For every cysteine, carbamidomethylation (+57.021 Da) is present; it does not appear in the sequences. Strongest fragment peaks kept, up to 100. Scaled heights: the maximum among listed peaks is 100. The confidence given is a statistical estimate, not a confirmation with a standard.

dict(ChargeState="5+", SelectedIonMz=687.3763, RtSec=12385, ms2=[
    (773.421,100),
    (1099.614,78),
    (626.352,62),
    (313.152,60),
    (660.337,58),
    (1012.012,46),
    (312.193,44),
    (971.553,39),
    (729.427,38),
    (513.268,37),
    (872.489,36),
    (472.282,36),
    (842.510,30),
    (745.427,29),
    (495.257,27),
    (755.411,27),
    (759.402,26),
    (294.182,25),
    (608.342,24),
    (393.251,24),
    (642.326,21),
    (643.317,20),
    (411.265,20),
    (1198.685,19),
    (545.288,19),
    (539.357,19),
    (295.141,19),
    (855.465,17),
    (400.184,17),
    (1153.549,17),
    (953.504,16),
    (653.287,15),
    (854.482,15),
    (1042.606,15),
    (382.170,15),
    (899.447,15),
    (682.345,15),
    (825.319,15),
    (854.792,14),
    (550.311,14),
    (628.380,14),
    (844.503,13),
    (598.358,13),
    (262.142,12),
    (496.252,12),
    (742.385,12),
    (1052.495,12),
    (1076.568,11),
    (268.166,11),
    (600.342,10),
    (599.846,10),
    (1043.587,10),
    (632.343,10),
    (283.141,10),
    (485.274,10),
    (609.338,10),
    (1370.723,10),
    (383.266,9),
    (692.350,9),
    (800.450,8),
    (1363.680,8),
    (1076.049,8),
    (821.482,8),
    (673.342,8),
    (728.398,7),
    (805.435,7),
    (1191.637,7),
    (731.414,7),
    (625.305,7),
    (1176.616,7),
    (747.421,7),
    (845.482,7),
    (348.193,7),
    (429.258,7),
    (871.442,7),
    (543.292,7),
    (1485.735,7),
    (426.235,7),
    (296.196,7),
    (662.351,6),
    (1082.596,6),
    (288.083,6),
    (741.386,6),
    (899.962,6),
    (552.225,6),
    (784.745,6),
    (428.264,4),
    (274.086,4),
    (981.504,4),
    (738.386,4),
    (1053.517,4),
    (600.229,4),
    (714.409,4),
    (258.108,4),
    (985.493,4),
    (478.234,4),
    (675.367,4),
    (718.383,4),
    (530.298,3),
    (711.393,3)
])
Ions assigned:
258.108	internal-GAE
262.142	y(2)
283.141	internal-PQG
288.083	internal-DGD
294.182	internal-PLT-H2O
295.141	internal-PNT-H2O
312.193	internal-PLT
313.152	internal-PNT
348.193	internal-SLF
400.184	internal-PNTS
426.235	b(4)
472.282	y(4)
485.274	a(5)
495.257	b(5)-H2O
513.268	b(5)
539.357	internal-PLTVK
550.311	y(10) 2+
598.358	a(6)
599.846	y(11) 2+
600.342	y(11) 2+ iso1
608.342	b(6)-H2O
626.352	b(6)
628.380	y(5)
660.337	internal-PNTSLF
729.427	y(6)
745.427	a(7)
755.411	b(7)-H2O
773.421	b(7)
842.510	y(7)
854.482	b(8)-H2O
855.465	b(8)-NH3
872.489	b(8)
899.447	y(18) 2+
971.553	y(8)
1012.012	y(20) 2+
1076.049	y(21) 2+
1082.596	y(10)-NH3
1099.614	y(10)
1198.685	y(11)
1370.723	y(13)
Matches: {"IPNTSLFVPLTVKPQGPSADGDVGAELTRPLDK": "98%"}
Molecular formula: C153H250N40O49
Monoisotopic mass: 3431.8300 Da
Precursor mass error: +4.4 ppm
Matched intensity: 65%
Residues whose order the peaks leave open: I1-T4, P9-V12, P14-Q15, G16-D20, G21-D22, G24-A25, P30-L31, D32-K33

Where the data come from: Material from Homo sapiens was analysed. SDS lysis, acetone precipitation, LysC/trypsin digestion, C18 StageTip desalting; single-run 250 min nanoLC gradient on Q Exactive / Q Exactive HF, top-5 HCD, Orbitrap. The protease used was trypsin. Precursors were fragmented using HCD.